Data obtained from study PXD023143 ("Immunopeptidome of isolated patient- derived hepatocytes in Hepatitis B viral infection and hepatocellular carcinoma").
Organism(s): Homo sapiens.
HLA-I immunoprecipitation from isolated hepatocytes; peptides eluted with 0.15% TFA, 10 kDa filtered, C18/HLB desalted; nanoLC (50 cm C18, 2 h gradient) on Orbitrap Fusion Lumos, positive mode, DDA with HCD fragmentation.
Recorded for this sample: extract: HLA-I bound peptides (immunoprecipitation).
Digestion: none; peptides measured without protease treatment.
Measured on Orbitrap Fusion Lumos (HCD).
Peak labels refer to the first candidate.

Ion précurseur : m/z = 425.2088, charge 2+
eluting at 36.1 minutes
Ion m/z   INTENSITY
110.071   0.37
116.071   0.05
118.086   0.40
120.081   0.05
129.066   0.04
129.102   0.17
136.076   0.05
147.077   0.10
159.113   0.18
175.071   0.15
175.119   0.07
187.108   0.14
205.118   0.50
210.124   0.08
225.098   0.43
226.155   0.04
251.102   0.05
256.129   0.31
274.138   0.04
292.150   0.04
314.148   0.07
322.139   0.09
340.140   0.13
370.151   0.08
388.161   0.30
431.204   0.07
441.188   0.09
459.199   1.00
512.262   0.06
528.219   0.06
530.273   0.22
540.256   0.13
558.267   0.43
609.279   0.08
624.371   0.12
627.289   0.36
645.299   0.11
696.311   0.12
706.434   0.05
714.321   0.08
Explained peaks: 118.086 -> y1, 205.118 -> y2, 292.150 -> y3, 225.098 -> b2, 388.161 -> b3, 459.199 -> b4, 558.267 -> b5, 645.299 -> b6, 187.108 -> y2-18, 274.138 -> y3-18, 370.151 -> b3-18, 441.188 -> b4-18, 540.256 -> b5-18, 627.289 -> b6-18, 314.148 -> b6-18(2+), 714.321 -> b7-18, 431.204 -> a4, 530.273 -> a5, 147.077 -> internal SS-28, 175.071 -> internal SS, 251.102 -> internal SY, 322.139 -> internal SYA, 110.071 -> immonium H, 136.076 -> immonium Y
Matches:
1) HSYAVSSV (confidence 0.99)
Elemental formula: C37H56N10O13
Error: +0.3 ppm
Matched intensity: 77%
Backbone bonds with an ion: 6 of 7
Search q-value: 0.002
Protein's organism: Homo sapiens